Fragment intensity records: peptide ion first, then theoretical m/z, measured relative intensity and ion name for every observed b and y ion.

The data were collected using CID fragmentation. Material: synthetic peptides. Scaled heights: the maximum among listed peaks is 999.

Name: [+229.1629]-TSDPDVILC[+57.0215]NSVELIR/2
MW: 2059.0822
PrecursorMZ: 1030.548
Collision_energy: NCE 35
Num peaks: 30
331.218 30 b1
401.287 20 y3
418.250 40 b2
530.330 20 y4
533.277 949 b3
629.398 20 y5
630.330 10 b4
658.374 10 y11^2
716.430 30 y6
745.357 350 b5
830.473 40 y7
844.425 120 b6
865.443 20 y15^2
957.509 130 b7
990.504 260 y8
1070.593 80 b8
1103.588 110 y9
1216.672 100 y10
1230.624 40 b9
1315.740 360 y11
1344.667 10 b10
1430.767 20 y12
1431.699 20 b11
1527.820 999 y13
1530.767 30 b12
1642.847 20 y14
1659.810 40 b13
1729.879 20 y15
1772.894 20 b14
1885.978 40 b15

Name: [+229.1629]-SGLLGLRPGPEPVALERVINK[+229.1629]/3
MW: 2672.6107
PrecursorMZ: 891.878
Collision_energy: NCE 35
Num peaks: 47
317.202 28 b1
374.224 28 b2
376.276 222 y1
429.790 333 y5^2
463.803 166 b7^2
487.308 139 b3
490.319 222 y2
494.311 55 y6^2
550.853 28 y7^2
586.372 55 y8^2
589.366 111 b10^2
600.392 194 b4
603.403 166 y3
653.888 472 b11^2
657.413 139 b5
684.432 999 y10^2
702.471 222 y4
748.954 55 y11^2
751.948 83 b13^2
770.497 194 b6
787.467 278 b14^2
797.480 166 y12^2
825.991 222 y13^2
844.009 166 b15^2
858.572 278 y5
874.517 611 y14^2
908.530 111 b16^2
926.598 194 b7
986.581 250 b17^2
987.615 28 y6
1023.651 111 b8
1036.115 55 b18^2
1037.620 166 y17^2
1080.673 83 b9
1092.657 139 b19^2
1094.162 111 y18^2
1100.699 250 y7
1149.678 389 b20^2
1150.704 222 y19^2
1171.736 111 y8
1179.215 139 y20^2
1306.768 416 b11
1367.857 166 y10
1502.889 28 b13
1593.953 28 y12
1748.027 83 y14
1816.053 55 b16

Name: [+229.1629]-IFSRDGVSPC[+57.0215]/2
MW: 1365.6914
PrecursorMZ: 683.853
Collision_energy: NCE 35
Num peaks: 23
276.101 739 y2
343.254 280 b1
363.133 250 y3
395.679 10 y7^2
424.745 999 b5^2
439.195 10 y8^2
453.256 140 b6^2
462.202 90 y4
490.323 180 b2
502.790 110 b7^2
519.223 60 y5
546.306 440 b8^2
577.355 150 b3
594.832 450 b9^2
634.250 110 y6
733.456 60 b4
790.351 60 y7
848.483 280 b5
877.383 210 y8
905.504 40 b6
1004.573 230 b7
1024.452 659 y9
1091.605 310 b8

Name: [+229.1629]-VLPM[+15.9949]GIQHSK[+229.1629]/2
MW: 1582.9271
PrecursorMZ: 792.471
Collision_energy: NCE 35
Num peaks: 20
329.239 80 b1
376.276 30 y1
442.323 180 b2
449.769 40 y6^2
463.308 40 y2
539.375 20 b3
571.813 30 y8^2
600.367 60 y3
628.355 40 y9^2
686.411 20 b4
728.425 999 y4
743.432 20 b5
841.509 10 y5
856.516 20 b6
898.531 40 y6
984.575 20 b7
1121.634 20 b8
1142.619 140 y8
1208.666 10 b9
1255.703 30 y9

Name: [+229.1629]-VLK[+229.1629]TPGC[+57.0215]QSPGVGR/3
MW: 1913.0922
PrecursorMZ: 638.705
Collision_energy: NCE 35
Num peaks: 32
232.140 36 y2
329.239 262 b1
331.209 12 y3
388.230 48 y4
400.294 500 b3^2
442.323 190 b2
450.818 999 b4^2
459.217 36 y9^2
485.283 369 y5
499.344 24 b5^2
507.743 178 y10^2
527.855 155 b6^2
558.267 36 y11^2
572.315 250 y6
607.870 166 b7^2
671.899 511 b8^2
700.374 119 y7
715.416 595 b9^2
736.896 357 y12^2
792.453 404 b11^2
793.438 654 y13^2
799.581 95 b3
841.987 333 b12^2
860.404 95 y8
870.498 488 b13^2
900.628 131 b4
917.426 95 y9
997.681 24 b5
1014.479 678 y10
1115.526 131 y11
1342.792 12 b8
1429.824 24 b9

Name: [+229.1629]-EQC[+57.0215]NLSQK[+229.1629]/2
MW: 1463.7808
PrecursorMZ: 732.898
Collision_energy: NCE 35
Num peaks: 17
359.213 524 b1
376.276 914 y1
409.750 49 y5^2
487.271 487 b2
489.766 97 y6^2
504.334 317 y2
553.795 12 y7^2
591.366 999 y3
647.302 317 b3
704.450 378 y4
761.345 512 b4
818.493 426 y5
874.429 560 b5
961.461 426 b6
978.524 609 y6
1089.520 573 b7
1106.583 585 y7